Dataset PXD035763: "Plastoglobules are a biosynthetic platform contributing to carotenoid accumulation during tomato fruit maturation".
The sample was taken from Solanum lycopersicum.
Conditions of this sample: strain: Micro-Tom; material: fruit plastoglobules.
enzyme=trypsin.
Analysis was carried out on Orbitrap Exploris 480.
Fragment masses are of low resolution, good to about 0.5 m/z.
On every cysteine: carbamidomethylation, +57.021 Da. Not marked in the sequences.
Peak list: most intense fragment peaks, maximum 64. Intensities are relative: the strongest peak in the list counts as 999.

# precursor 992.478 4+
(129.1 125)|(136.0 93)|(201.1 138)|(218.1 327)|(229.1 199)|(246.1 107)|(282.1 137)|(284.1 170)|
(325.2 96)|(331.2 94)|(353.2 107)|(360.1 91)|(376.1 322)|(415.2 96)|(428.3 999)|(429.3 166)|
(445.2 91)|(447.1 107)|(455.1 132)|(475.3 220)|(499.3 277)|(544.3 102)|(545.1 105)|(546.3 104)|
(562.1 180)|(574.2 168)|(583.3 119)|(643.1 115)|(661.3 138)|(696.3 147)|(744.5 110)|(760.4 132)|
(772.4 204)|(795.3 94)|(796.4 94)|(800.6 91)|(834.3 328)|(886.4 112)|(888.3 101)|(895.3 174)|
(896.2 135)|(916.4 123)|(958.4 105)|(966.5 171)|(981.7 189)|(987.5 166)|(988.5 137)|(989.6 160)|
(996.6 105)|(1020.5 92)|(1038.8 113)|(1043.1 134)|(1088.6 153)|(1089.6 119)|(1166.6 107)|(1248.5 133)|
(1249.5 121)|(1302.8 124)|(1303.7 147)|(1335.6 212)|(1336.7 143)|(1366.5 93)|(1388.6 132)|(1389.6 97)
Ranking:
* DAPMFVVGVNENEYKPELDIVSNASCTTNCLAPLAK | 90%
PTMs: only the fixed ones; Chemical formula: C171H272N44O58S3; Monoisotopic mass: 3965.8849 Da; Explained intensity: 45%; Backbone bonds with an ion: 16 of 35; Stretches of unproven order: D1-P3, G8-V9, N10-A24, C30-L31, A35-K36
Identified fragments:
(129.1 125) ?|(136.0 93) immonium Y|(201.1 138) y2-NH3+|(218.1 327) y2+|(229.1 199) ?|(246.1 107) ?|(282.1 137) ?|(284.1 170) b3+|
(325.2 96) ?|(331.2 94) y3+|(353.2 107) ?|(360.1 91) ?|(376.1 322) ?|(415.2 96) b4+|(428.3 999) y4+|(429.3 166) y4+ isotope|
(445.2 91) ?|(447.1 107) ?|(455.1 132) ?|(475.3 220) ?|(499.3 277) y5+|(544.3 102) ?|(545.1 105) ?|(546.3 104) ?|
(562.1 180) b5+|(574.2 168) ?|(583.3 119) ?|(643.1 115) ?|(661.3 138) b6+|(696.3 147) ?|(744.5 110) ?|(760.4 132) b7+|
(772.4 204) y7+|(795.3 94) ?|(796.4 94) ?|(800.6 91) ?|(834.3 328) ?|(886.4 112) y8+|(888.3 101) ?|(895.3 174) ?|
(896.2 135) ?|(916.4 123) b9+|(958.4 105) ?|(966.5 171) ?|(981.7 189) ?|(987.5 166) y9+|(988.5 137) ?|(989.6 160) ?|
(996.6 105) ?|(1020.5 92) ?|(1038.8 113) ?|(1043.1 134) ?|(1088.6 153) y10+|(1089.6 119) y10+ isotope|(1166.6 107) ?|(1248.5 133) y11+|
(1249.5 121) y11+ isotope|(1302.8 124) ?|(1303.7 147) ?|(1335.6 212) y12+|(1336.7 143) y12+ isotope|(1366.5 93) ?|(1388.6 132) y13-H2O+|(1389.6 97) ?